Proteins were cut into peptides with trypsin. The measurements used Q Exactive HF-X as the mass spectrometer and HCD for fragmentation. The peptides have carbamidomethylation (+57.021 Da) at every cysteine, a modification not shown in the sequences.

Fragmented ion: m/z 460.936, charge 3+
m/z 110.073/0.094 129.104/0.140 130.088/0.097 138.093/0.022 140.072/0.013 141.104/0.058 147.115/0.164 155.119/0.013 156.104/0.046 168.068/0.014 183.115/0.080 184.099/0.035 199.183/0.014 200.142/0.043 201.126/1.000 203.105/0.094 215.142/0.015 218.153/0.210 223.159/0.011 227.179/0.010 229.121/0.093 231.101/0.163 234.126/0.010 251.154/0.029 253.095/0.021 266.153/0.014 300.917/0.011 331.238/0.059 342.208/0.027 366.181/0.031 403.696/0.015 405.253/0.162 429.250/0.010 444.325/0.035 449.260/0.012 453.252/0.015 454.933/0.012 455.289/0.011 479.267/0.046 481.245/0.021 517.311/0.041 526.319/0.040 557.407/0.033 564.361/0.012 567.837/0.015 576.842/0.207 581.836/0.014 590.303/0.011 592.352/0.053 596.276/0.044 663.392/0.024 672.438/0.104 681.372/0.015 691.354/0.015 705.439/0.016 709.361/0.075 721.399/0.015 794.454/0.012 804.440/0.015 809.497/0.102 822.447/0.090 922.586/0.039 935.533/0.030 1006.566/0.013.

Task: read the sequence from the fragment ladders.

The precursor at m/z 460.936 with charge 3+ has a neutral mass of 1379.786 Da.

y series (read from the C-terminus; start 19.018, water plus a proton):
y1 147.115: +128.097 = K
y2 218.153: +71.038 = A
y3 331.238: +113.085 = L/I
y4 444.325: +113.087 = L/I
y5 557.407: +113.082 = L/I
y6 672.438: +115.031 = D
y7 809.497: +137.059 = H
y8 922.586: +113.089 = L/I
Gap from the last y ion to MH+: 458.21 = a gap of unknown composition

b series from the N-terminal end, starting value H+ (1.007):
b2 229.121: +228.114 = a gap that fits D + L/I, or E + V (order open)
b ion 709.361: +480.240 = a gap of unknown composition

Across the two ladders, b 229.121 to the complement of y 922.586: 230.09 = a gap that fits E + T, or M + V (order open)

Reading, N- to C-terminus: (228.114 Da)(230.09 Da)LHDLLLAK (unresolved stretches are given as masses). L is written for L/I.

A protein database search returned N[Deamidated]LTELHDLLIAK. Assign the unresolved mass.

228.114 Da is N[Deamidated]L, whose residues add up to 228.111.
230.09 Da is TE, whose residues add up to 230.090.
The whole peptide comes to 1379.766 Da, against 1379.786 measured.

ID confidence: 98%
Labelled peaks:
110.07  imm H
129.10  y1-18
130.09  y1-17
147.12  y1
199.18  internal LL-28
200.14  y2-18
201.13  a2
203.11  internal TE-28
215.14  internal LT
218.15  y2
223.16  internal LH-28
227.18  internal LL
229.12  b2
231.10  internal TE
251.15  internal LH
253.10  internal HD
331.24  y3
342.21  internal DLL
366.18  internal LHD
403.70  b7-18(2+)
405.25  y7(2+)
444.33  y4
454.93  precursor-18(3+)
455.29  internal DLLI
479.27  internal LHDL
481.25  internal TELH
517.31  y9-18(2+)
526.32  y9(2+)
557.41  y5
567.84  y10-18(2+)
576.84  y10(2+)
672.44  y6
691.35  b6-18
709.36  b6
809.50  y7
922.59  y8